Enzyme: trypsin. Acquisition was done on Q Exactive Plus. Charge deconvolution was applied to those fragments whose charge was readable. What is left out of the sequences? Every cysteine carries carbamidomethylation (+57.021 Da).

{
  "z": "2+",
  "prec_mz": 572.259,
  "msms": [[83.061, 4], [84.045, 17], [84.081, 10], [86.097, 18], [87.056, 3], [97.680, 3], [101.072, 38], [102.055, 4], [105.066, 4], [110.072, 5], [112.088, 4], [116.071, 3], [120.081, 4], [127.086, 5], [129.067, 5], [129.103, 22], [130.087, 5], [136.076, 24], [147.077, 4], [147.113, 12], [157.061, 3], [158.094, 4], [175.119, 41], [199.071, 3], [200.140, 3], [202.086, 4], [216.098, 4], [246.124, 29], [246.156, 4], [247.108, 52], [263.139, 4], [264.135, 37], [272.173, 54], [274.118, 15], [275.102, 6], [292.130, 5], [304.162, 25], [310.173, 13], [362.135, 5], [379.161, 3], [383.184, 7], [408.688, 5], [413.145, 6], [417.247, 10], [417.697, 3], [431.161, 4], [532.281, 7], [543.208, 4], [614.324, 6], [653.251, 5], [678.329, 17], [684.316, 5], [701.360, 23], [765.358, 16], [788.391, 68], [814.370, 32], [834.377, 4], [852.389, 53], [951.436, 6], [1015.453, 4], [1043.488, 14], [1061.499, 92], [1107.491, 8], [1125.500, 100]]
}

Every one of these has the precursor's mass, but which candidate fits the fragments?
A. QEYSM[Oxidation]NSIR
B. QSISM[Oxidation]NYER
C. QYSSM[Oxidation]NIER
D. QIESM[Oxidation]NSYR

C. Matched b and y ions per candidate: 2 for A, 4 for B, 10 for C and 2 for D.

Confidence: 99%
Annotation:
  788.391 y(7)-CH4SO
  852.389 y(7)
  175.119 y(1)
  101.072 a(1)
  264.135 a(2)
  304.162 y(2)
  136.076 imm(Y)
  701.360 y(6)-CH4SO
  86.097 imm(L/I)
  84.045 imm(E-H2O)
  678.329 y(5)
  765.358 y(6)
  274.118 b(2)-H2O
  417.247 y(3)
  383.184 y(6)²⁺
  275.102 b(2)-NH3
  614.324 y(5)-CH4SO
  292.130 b(2)
  362.135 b(3)-NH3
  102.055 imm(E)
  112.088 imm(R-NH3)
  158.094 y(1)-NH3
  1015.453 y(8)
  834.377 y(7)-H2O
  87.056 imm(N)
  417.697 y(7)-H2O²⁺
  379.161 b(3)